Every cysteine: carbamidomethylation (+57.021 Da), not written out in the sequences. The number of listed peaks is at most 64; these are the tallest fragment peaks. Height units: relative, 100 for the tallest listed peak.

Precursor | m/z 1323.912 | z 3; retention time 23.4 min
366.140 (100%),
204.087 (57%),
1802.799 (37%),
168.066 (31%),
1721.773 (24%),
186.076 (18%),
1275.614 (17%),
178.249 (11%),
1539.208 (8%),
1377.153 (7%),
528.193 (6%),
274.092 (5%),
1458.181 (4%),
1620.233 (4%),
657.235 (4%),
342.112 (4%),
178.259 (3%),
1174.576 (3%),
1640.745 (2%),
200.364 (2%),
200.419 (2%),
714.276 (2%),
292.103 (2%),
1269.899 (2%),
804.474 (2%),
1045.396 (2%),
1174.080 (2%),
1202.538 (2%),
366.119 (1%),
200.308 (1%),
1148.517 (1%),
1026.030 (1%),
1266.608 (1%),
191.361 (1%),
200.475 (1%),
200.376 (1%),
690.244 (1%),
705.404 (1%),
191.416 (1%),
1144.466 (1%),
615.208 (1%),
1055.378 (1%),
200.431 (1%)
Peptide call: LAGKPTHVNVSVVMAEVDGTCY with an N-glycan of about 1623 Da, composition not settled
Match confidence: highly likely, 90%
Neutral mass: 3968.714 Da
Interpreted peaks: 168.066 oxonium HexNAc-2H2O; 186.076 oxonium HexNAc-H2O; 204.087 oxonium HexNAc; 342.112 y(2); 366.140 oxonium HexHexNAc; 528.193 oxonium Hex2HexNAc; 615.208 y(5); 705.404 b(7); 714.276 y(6); 804.474 b(8); 1045.396 y(9); 1144.466 y(10); 1174.080 Y0++; 1174.576 Y0++ isotope; 1275.614 Y1++; 1377.153 Y2++; 1458.181 Y3++; 1539.208 Y4++; 1620.233 Y5++

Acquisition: Biological source: Homo sapiens. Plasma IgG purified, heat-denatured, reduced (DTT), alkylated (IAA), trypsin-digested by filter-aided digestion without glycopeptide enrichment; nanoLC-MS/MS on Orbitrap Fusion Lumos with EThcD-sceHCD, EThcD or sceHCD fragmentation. The proteins underwent trypsin digestion. Fragmentation by HCD; spectra measured on Orbitrap Fusion Lumos.